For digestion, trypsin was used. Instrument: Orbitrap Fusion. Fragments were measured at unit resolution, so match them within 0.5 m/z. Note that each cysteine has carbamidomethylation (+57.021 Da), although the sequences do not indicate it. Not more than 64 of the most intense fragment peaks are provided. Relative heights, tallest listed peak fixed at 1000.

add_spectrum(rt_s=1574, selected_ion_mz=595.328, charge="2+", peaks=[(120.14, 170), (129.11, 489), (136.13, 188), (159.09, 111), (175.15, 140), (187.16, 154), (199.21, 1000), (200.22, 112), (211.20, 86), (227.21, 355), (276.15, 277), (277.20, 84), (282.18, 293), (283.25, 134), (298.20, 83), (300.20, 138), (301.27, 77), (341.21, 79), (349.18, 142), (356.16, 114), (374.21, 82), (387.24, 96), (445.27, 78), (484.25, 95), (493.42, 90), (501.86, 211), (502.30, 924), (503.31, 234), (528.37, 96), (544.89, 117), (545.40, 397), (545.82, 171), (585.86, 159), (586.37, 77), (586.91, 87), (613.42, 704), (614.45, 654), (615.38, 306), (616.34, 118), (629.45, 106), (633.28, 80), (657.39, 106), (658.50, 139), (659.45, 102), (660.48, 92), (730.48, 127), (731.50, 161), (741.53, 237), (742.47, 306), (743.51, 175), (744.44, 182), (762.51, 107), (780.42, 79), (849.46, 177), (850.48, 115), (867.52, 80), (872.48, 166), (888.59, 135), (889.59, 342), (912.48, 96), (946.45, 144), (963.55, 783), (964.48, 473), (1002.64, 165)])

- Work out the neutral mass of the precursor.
  It comes to 1188.641 Da, via (m/z − 1.00728) × 2.

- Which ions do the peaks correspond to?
  276.15 -> y2, 502.30 -> y4, 615.38 -> y5, 762.51 -> y6, 849.46 -> y7, 963.55 -> y8, 227.21 -> b2, 341.21 -> b3, 129.11 -> y1-H2O, 387.24 -> y3-H2O, 484.25 -> y4-H2O, 744.44 -> y6-H2O, 946.45 -> y8-NH3, 199.21 -> a2, 586.37 -> parent-H2O²⁺, 120.14 -> immonium F, 503.31 -> y4 13C, 616.34 -> y5 13C, 850.48 -> y7 13C, 964.48 -> y8 13C

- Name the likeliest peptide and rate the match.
  IINSFLPEEK - confident, 99%

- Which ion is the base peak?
  At m/z 199.21: a2, corresponding to the first 2 residues (II), charge 1+, minus CO.

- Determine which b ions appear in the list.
  b2 and b3.